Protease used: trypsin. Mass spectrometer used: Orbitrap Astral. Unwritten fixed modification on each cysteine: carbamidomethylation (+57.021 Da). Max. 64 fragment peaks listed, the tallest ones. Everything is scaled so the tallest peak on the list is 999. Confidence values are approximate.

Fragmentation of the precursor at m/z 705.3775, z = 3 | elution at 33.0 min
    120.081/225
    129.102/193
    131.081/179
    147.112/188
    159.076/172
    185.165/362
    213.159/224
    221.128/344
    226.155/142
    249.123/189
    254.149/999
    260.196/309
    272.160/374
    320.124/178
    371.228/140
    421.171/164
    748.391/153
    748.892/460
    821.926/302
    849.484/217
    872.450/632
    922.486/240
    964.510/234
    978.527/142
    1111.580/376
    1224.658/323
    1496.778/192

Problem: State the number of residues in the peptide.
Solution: Length: 19 residues.

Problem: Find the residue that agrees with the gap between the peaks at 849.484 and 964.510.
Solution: The step is 115.026; aspartate (D) has residue mass 115.027 and matches it.

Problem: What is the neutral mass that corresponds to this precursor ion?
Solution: Taking the proton mass 1.00728 off the m/z and then multiplying by 3 gives 2113.111 Da.

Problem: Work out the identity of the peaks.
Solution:
- y1, 147.112
- y2, 260.196
- y7, 849.484
- y8, 964.510
- y9, 1111.580
- y10, 1224.658
- y13++, 748.391
- y14++, 821.926
- y15++, 872.450
- y17++, 978.527
- b2, 159.076
- b3, 272.160
- b4, 371.228
- y1-H2O, 129.102
- b3-H2O, 254.149
- a2, 131.081
- internal LV-CO, 185.165
- internal LV, 213.159
- internal TF-CO, 221.128
- internal TF, 249.123
- internal FGD, 320.124
- internal TFGD, 421.171
- imm. F, 120.081

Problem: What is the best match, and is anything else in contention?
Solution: GTLVTFGDVLFDFNKAELK
Certainty: firm, 99%
Alternatives: none in contention

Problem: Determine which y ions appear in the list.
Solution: y1, y2, y7, y8, y9, y10, y13, y14, y15 and y17.

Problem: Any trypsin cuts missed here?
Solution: 1 altogether: after K15.

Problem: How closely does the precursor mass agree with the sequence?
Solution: We calculate m/z 705.3771, so the error is +0.5 ppm.

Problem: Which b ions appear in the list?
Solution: b2, b3 and b4.